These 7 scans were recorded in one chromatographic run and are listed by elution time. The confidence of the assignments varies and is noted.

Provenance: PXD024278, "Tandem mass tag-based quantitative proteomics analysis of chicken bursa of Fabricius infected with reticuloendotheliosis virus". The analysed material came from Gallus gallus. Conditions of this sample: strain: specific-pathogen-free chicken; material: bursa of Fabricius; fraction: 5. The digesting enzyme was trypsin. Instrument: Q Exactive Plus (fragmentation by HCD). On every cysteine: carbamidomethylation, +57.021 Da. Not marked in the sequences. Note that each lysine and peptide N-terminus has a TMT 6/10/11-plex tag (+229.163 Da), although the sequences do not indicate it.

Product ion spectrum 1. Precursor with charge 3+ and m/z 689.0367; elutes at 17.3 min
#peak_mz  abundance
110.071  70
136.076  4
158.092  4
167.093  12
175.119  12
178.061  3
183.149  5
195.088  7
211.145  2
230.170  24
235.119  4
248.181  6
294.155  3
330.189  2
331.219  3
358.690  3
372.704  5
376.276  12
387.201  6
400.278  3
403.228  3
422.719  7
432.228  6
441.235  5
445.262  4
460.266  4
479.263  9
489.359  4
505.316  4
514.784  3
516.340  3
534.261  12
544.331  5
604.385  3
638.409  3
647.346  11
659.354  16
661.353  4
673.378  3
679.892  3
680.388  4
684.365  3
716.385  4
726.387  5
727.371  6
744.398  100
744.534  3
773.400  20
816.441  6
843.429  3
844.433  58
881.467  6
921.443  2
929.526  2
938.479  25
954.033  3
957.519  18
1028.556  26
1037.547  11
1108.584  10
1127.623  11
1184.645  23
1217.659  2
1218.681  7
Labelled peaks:
- 175.119: y1
- 534.261: y6
- 647.346: y7
- 744.398: y8
- 372.704: y8^2
- 881.467: y9
- 441.235: y9^2
- 938.479: y10
- 1037.547: y11
- 1108.584: y12
- 331.219: b1
- 445.262: b2
- 544.331: b3
- 659.354: b4
- 716.385: b5
- 773.400: b6
- 844.433: b7
- 957.519: b8
- 1028.556: b9
- 1127.623: b10
- 1184.645: b11
- 661.353: b12^2
- 158.092: y1-17
- 726.387: y8-18
- 727.371: y8-17
- 432.228: y9-18^2
- 921.443: y10-17
- 516.340: a3
- 816.441: a7
- 929.526: a8
- 167.093: int. GH-28
- 183.149: int. PL-28
- 195.088: int. GH
- 211.145: int. PL
- 235.119: int. HP
- 294.155: int. VGH
- 110.071: imm(H)
- 230.170: whole tag
Assignment: TNVN[+0.9840]GGAIAVGHPLGASGSR
ID confidence: 99%

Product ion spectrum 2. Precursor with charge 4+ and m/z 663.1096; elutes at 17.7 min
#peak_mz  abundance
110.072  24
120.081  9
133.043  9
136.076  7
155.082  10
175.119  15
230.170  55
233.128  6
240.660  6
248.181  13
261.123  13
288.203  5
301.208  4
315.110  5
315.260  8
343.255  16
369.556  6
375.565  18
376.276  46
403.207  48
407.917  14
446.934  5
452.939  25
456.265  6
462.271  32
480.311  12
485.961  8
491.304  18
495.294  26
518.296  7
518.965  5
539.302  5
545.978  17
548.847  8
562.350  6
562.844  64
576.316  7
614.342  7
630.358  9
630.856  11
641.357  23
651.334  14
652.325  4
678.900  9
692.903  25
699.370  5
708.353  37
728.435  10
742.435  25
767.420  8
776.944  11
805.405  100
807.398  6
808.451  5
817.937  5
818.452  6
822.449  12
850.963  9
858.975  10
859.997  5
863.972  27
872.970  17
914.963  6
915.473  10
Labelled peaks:
- 376.276: y1
- 491.304: y2
- 651.334: y3
- 708.353: y4
- 805.405: y5
- 403.207: y5^2
- 343.255: b1
- 480.311: b2
- 240.660: b2^2
- 767.420: b5
- 562.844: b6^2
- 375.565: b6^3
- 407.917: b7^3
- 692.903: b8^2
- 462.271: b8^3
- 742.435: b9^2
- 495.294: b9^3
- 822.449: b10^2
- 872.970: b11^2
- 863.972: b11-18^2
- 315.260: a1
- 155.082: int. PG
- 233.128: int. PY-28
- 261.123: int. PY
- 315.110: int. PGC
- 110.072: imm(H)
- 133.043: imm(C(cam))
- 136.076: imm(Y)
- 230.170: whole tag
Assignment: IHTGEKPYVCTVPGCDK with an M+1 precursor
ID confidence: 99%

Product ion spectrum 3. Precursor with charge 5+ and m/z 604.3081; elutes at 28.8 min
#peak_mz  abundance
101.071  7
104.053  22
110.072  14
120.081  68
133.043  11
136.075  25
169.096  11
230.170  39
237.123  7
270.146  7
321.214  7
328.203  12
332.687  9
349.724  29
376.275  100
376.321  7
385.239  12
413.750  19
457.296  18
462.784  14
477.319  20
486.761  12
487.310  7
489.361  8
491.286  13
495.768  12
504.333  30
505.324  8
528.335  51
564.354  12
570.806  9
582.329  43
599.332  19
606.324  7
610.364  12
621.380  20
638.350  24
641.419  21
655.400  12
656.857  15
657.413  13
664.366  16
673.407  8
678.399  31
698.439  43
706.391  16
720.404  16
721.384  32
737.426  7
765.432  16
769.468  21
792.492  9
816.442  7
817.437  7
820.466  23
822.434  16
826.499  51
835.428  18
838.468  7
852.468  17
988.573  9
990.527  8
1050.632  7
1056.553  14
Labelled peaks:
- 376.275: y1
- 462.784: y6^2
- 599.332: y9^2
- 656.857: y10^2
- 706.391: y11^2
- 835.428: y13^2
- 491.286: b3
- 638.350: b4
- 737.426: b5
- 838.468: b6
- 820.466: b6-18
- 104.053: imm(M)
- 110.072: imm(H)
- 120.081: imm(F)
- 133.043: imm(C(cam))
- 136.075: imm(Y)
- 230.170: whole tag
Assignment: GFGFVTYSCVEEVDAAMSARPHK with an M+1 precursor
ID confidence: 90%

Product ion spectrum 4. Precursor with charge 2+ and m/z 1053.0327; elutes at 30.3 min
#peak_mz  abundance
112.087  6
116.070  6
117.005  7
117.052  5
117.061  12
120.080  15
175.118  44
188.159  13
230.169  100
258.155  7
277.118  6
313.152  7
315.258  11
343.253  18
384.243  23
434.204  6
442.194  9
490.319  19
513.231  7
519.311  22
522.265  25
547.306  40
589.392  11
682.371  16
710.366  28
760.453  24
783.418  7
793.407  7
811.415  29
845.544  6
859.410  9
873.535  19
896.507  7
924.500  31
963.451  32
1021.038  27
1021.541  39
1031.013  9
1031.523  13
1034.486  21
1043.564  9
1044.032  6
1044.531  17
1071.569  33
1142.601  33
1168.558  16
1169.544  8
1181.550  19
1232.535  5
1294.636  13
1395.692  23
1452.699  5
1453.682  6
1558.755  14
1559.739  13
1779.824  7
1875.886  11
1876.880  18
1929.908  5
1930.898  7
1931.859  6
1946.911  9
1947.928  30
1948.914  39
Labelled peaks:
- 175.118: y1
- 522.265: y4
- 963.451: y8
- 1034.486: y9
- 1181.550: y10
- 1294.636: y11
- 1395.692: y12
- 1558.755: y13
- 384.243: b2
- 547.306: b3
- 710.366: b4
- 811.415: b5
- 924.500: b6
- 1071.569: b7
- 1142.601: b8
- 434.204: y3-17
- 793.407: b5-18
- 519.311: a3
- 682.371: a4
- 783.418: a5
- 896.507: a6
- 277.118: int. FE
- 313.152: int. PTN
- 442.194: int. PTNE
- 513.231: int. PTNEA
- 112.087: imm(R-17)
- 120.080: imm(F)
- 230.169: whole tag
Assignment: PGYYTLFAPTNEAFER
ID confidence: 99%

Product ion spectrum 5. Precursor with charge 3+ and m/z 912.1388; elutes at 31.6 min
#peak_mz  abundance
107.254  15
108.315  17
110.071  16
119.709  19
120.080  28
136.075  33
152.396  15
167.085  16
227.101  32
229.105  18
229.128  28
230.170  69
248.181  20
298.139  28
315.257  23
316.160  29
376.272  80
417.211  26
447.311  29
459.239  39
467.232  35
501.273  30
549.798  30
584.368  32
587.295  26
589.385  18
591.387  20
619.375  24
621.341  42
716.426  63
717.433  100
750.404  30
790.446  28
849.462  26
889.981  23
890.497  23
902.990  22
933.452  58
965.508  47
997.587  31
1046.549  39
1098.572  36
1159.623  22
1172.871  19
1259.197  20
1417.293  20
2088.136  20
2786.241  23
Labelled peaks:
- 376.272: y1
- 447.311: y2
- 584.368: y3
- 501.273: y7^2
- 1098.572: y8
- 549.798: y8^2
- 459.239: b2
- 587.295: b3
- 933.452: b6
- 1046.549: b7
- 1159.623: b8
- 110.071: imm(H)
- 120.080: imm(F)
- 136.075: imm(Y)
- 230.170: whole tag
Assignment: NN[+0.9840]QFQALLQYADPMSAQHAK
ID confidence: 70%
Other possibilities: N[+0.9840]NQFQALLQYADPMSAQHAK (prob. 30%)
The peaks do not settle the modification site.

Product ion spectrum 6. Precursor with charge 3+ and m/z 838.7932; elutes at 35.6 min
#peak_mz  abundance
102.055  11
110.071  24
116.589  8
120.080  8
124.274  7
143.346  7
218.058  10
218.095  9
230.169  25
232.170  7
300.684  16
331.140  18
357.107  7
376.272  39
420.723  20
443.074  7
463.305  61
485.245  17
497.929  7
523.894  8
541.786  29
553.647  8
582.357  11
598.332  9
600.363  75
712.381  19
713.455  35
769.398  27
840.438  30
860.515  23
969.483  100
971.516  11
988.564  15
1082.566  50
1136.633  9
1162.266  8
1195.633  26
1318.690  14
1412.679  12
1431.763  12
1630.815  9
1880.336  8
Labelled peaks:
- 376.272: y1
- 463.305: y2
- 600.363: y3
- 300.684: y3^2
- 713.455: y4
- 860.515: y5
- 988.564: y6
- 1318.690: y9
- 1431.763: y10
- 712.381: b4
- 769.398: b5
- 840.438: b6
- 969.483: b7
- 1082.566: b8
- 1195.633: b9
- 1412.679: b11
- 582.357: y3-18
- 218.058: int. CG
- 331.140: int. LCG
- 485.245: int. FLHS
- 102.055: imm(E)
- 110.071: imm(H)
- 120.080: imm(F)
- 230.169: whole tag
Assignment: ATFYGAEILCGLQFLHSK with an M+1 precursor
ID confidence: 99%

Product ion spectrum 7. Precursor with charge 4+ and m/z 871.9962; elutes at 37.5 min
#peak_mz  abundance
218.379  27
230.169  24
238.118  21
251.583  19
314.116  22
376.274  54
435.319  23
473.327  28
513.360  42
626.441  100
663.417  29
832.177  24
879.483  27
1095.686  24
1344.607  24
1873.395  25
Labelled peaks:
- 376.274: y1
- 663.417: y4
- 879.483: y6
- 513.360: b3
- 626.441: b4
- 1095.686: b9
- 230.169: whole tag
Assignment: IVALPASTLPPLPLPPTLPEDNETDSSLK with an M+1 precursor
ID confidence: 60%